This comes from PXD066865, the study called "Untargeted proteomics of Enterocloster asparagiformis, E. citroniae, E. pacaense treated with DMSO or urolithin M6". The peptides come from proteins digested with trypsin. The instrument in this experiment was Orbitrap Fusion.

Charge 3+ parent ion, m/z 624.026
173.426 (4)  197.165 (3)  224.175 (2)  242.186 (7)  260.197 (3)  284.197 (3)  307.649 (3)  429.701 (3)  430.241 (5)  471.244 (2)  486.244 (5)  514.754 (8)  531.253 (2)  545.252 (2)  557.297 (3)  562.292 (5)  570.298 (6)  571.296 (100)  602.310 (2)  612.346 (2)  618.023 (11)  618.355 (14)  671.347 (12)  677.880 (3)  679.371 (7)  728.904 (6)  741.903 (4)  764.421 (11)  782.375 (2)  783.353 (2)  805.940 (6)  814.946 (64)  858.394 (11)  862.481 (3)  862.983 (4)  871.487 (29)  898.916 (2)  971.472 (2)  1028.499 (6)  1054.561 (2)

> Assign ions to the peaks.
{"260.197": "y2 +IK", "1054.561": "y9", "679.371": "y11^2 +FR", "728.904": "y12^2 +V", "764.421": "y13^2 +A", "814.946": "y14^2 +T", "871.487": "y15^2 +L", "242.186": "b2 +KL", "677.880": "b12^2", "805.940": "b14^2 +QQ", "862.481": "b15^2 +I", "224.175": "b2-18", "618.023": "prec-18^3", "618.355": "prec-17^3", "862.983": "b15^2 iso1"}

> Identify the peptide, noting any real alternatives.
#1 KLTAVFRPQNAQQQIK 99%

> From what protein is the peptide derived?
Translation initiation factor IF-2 (infB, A0ABV2G4P3, Enterocloster citroniae), residues 113 to 128; the same sequence is also encoded elsewhere (other genes: 2).

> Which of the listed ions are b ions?
b2, b12, b14 and b15.

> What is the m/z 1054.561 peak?
For m/z 1054.561, the assignment is y9: the last 9 residues (PQNAQQQIK), charge 1+.

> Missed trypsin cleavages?
1, after K1.